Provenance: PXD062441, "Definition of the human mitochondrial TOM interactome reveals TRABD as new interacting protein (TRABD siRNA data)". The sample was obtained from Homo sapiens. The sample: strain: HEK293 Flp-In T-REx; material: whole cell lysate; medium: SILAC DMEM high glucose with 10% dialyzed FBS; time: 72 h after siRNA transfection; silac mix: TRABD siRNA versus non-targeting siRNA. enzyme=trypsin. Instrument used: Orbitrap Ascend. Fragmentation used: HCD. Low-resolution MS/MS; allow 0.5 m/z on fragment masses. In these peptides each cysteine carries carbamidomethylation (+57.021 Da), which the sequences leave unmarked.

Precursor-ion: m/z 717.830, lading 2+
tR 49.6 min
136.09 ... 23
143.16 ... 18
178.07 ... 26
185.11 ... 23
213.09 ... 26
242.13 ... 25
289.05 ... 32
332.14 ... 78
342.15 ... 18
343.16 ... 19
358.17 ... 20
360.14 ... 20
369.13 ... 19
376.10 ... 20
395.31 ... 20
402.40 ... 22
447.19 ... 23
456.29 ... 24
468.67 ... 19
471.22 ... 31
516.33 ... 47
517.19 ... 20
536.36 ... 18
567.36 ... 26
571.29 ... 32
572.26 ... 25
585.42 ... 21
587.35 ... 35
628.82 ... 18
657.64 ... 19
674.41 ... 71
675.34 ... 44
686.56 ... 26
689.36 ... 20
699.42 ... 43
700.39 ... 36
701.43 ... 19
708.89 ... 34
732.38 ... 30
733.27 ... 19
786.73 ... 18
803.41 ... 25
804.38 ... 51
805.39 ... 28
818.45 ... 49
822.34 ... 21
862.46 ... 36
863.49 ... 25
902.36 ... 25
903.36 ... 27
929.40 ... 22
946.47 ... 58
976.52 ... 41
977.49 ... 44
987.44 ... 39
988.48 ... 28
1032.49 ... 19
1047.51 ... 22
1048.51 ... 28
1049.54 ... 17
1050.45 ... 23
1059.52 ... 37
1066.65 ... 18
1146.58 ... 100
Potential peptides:
* CQSLQEELDFR(+10), 99%
PTMs: a heavy SILAC label on R11 | Explained intensity: 29% | Cleavages seen: 8 of 10 | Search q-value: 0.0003 | Protein's organism: Homo sapiens | Order not fixed by the main ion series: C1-Q2, E7-L8
Assigned peaks:
185.11: y1+
332.14: y2+
447.19: y3+
689.36: y5+
818.45: y6+
946.47: y7+
1059.52: y8+
1146.58: y9+
289.05: b2+
376.10: b3+
929.40: y7-NH3+
358.17: b3-H2O+
471.22: b4-H2O+
708.89: p-H2O++